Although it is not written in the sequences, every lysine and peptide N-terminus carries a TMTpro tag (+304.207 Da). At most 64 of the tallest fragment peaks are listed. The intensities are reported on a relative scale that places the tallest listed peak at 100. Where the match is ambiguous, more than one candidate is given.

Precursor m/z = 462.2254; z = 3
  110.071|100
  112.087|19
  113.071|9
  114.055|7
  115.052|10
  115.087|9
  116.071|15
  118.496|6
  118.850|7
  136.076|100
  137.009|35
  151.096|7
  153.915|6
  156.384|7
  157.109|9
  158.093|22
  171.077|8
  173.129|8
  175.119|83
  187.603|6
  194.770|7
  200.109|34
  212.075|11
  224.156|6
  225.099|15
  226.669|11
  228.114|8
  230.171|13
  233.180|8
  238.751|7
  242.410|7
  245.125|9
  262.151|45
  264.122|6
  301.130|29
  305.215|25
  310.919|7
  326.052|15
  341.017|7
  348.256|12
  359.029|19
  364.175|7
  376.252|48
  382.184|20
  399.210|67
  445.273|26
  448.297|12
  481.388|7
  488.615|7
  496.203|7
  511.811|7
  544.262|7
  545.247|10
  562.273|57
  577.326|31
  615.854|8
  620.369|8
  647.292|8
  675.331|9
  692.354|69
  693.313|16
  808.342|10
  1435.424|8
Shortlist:
* ASNDMYHSR (0.99)
Monoisotopic mass: 1383.6526 Da; Error: +1.3 ppm; Cleavages seen: 7 of 8; Organism: Homo sapiens
Assigned peaks: 136.076 -> imm(Y) | 110.071 -> imm(H) | 175.119 -> y1 | 692.354 -> b4 | 399.210 -> y3 | 562.273 -> y4 | 376.252 -> b1 | 262.151 -> y2 | 200.109 -> y3++ | 577.326 -> b3 | 301.130 -> YH internal | 445.273 -> b2-H2O | 305.215 -> tag ion | 158.093 -> y1-NH3 | 382.184 -> y3-NH3 | 112.087 -> imm(R-NH3) | 693.313 -> y5 | 225.099 -> HS internal | 348.256 -> a1 | 545.247 -> y4-NH3 | 808.342 -> y6 | 157.109 -> y1-H2O | 675.331 -> b4-NH3 | 245.125 -> y2-NH3 | 544.262 -> y4-H2O | 496.203 -> y8-H2O++

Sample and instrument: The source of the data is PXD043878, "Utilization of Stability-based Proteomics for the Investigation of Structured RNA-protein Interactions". Source species: Homo sapiens. Sample conditions: strain: LNCaP; material: nuclear lysate. Digest: trypsin. Acquisition: HCD on Orbitrap Exploris 480.